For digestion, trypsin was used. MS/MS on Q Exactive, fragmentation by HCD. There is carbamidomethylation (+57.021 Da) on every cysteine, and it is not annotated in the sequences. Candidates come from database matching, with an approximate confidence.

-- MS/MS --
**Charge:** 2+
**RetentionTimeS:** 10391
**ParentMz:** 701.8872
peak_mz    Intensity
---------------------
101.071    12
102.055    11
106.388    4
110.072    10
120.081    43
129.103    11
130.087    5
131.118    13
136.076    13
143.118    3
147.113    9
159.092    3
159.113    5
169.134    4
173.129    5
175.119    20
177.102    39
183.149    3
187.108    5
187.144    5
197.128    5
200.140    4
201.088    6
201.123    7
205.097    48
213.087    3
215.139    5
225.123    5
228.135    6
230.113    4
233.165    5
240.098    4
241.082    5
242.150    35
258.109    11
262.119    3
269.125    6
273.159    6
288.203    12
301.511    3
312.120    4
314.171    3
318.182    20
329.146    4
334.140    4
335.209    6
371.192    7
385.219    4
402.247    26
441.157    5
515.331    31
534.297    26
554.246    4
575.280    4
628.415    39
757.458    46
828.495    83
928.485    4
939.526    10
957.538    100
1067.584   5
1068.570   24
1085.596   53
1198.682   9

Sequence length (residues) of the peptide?
12 amino acid residues.

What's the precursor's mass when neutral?
Result 1401.760 Da; calc: (m/z − 1.00728) × 2.

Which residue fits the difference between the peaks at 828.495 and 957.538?
Taking the difference yields 129.043, in agreement with glutamate (E), residue mass 129.043.

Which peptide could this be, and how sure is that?
GFLQEAELLNLR 99%

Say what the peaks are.
175.119 [y1], 288.203 [y2], 402.247 [y3], 515.331 [y4], 628.415 [y5], 757.458 [y6], 828.495 [y7], 957.538 [y8], 1085.596 [y9], 1198.682 [y10], 205.097 [b2], 318.182 [b3], 575.280 [b5], 385.219 [y3-NH3], 939.526 [y8-H2O], 1067.584 [y9-H2O], 1068.570 [y9-NH3], 534.297 [y9-H2O^2], 177.102 [a2], 200.140 [internal-LN-CO], 201.088 [internal-EA], 228.135 [internal-LN], 230.113 [internal-QE-CO], 240.098 [internal-QE-H2O], 242.150 [internal-LQ], 258.109 [internal-QE], 314.171 [internal-AEL], 329.146 [internal-QEA], 371.192 [internal-LQE], 101.071 [imm(Q)], 102.055 [imm(E)], 120.081 [imm(F)]

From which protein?
Transketolase (TKT, F1P1A5, Gallus gallus), residues 90 to 101.

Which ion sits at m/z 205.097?
m/z: 205.097 | Ion: b2 | Description: the first 2 residues (GF), charge 1+

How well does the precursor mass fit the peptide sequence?
Since the calculated m/z is 701.8881, the error works out to -1.3 ppm.